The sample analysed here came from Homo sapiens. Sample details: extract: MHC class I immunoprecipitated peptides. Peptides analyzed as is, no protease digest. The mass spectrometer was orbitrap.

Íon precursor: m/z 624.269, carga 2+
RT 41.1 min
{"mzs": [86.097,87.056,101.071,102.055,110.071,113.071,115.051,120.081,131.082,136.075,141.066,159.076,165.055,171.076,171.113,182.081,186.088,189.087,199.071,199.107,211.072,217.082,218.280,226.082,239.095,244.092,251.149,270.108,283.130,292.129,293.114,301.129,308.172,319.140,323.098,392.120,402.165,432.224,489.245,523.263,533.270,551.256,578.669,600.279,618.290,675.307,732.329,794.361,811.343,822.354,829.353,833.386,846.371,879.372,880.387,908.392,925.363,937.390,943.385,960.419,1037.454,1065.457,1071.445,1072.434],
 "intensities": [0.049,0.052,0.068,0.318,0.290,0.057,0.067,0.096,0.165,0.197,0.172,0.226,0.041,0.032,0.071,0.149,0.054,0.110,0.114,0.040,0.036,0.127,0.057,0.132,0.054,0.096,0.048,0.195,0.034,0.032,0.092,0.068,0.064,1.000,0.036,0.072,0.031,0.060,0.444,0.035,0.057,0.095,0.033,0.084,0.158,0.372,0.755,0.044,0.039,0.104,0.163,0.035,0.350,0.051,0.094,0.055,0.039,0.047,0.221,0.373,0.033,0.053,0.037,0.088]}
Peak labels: y1 = 182.081; y2 = 319.140; y3 = 432.224; y4 = 489.245; y5 = 618.290; y6 = 675.307; y7 = 732.329; y8 = 846.371; y9 = 960.419; b2 = 159.076; b4 = 402.165; y2-18 = 301.129; y5-18 = 600.279; y8-17 = 829.353; y9-17 = 943.385; y10-18 = 1071.445; y10-17 = 1072.434; b2-18 = 141.066; b3-18 = 270.108; a2 = 131.082; int GG = 115.051; int GI = 171.113; int SE-28 = 189.087; int SE-18 = 199.071; int SE = 217.082; int EN-18 = 226.082; int EN = 244.092; int IH = 251.149; int GIH = 308.172; imm L/I = 86.097; imm N = 87.056; imm E = 102.055; imm H = 110.071; imm Y = 136.075
Top hit: ASENNGGEGIHY [99%]
PTMs: none
Chemical formula: C51H74N16O21
Monoisotopic mass: 1246.5214 Da
Share of listed intensity explained: 81%
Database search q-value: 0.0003
Observed mass: 1246.523 Da